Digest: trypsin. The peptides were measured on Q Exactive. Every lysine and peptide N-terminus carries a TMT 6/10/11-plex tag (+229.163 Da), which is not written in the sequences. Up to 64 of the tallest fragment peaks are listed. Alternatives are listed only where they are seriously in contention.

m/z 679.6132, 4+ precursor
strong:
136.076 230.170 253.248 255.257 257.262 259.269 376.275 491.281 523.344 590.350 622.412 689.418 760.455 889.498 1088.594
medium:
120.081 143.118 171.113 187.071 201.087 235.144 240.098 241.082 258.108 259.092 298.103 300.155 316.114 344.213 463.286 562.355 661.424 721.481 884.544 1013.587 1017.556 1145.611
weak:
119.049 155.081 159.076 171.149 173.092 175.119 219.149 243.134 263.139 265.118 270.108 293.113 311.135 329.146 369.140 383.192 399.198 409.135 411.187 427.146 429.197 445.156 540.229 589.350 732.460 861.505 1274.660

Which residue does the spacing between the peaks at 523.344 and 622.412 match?
Observed 99.068, residue mass 99.068, matched to valine (V).

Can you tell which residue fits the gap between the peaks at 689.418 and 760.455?
The distance between the peaks is 71.037, which fits the residue mass of alanine (A), 71.037.

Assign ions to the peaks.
[(376.28, "y1 +K"), (523.34, "y2 +F"), (622.41, "y3 +V"), (721.48, "y4 +V"), (884.54, "y5 +Y"), (1013.59, "y6 +E"), (344.21, "b1 +N"), (491.28, "b2 +F"), (590.35, "b3 +V"), (689.42, "b4 +V"), (760.46, "b5 +A"), (889.50, "b6 +E"), (1017.56, "b7 +Q"), (1088.59, "b8 +A"), (1145.61, "b9 +G"), (1274.66, "b10 +E"), (463.29, "a2"), (562.36, "a3"), (661.42, "a4"), (732.46, "a5"), (861.51, "a6"), (143.12, "VA-CO internal"), (159.08, "GE-CO internal"), (171.11, "VA internal"), (173.09, "AE-CO internal"), (187.07, "GE internal"), (201.09, "AE internal"), (235.14, "YV-CO internal"), (240.10, "EQ-H2O internal"), (241.08, "EE-H2O internal"), (243.13, "LE internal"), (258.11, "EQ internal"), (259.09, "EE internal"), (263.14, "YV internal"), (265.12, "EY-CO internal"), (293.11, "EY internal"), (298.10, "GEE-H2O internal"), (300.16, "VAE internal"), (311.14, "AEQ-H2O internal"), (316.11, "GEE internal"), (329.15, "AEQ internal"), (429.20, "EEGL internal"), (445.16, "GEEE internal"), (120.08, "Imm-F"), (136.08, "Imm-Y"), (230.17, "intact tag")]

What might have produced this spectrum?
NFVVAEQAGEEEGLEYVVFK
Certainty: 0.99

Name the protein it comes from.
Legumin J (LEGJ, P05692, Pisum sativum), residues 429 to 448 (not unique: other genes encoding it, 3).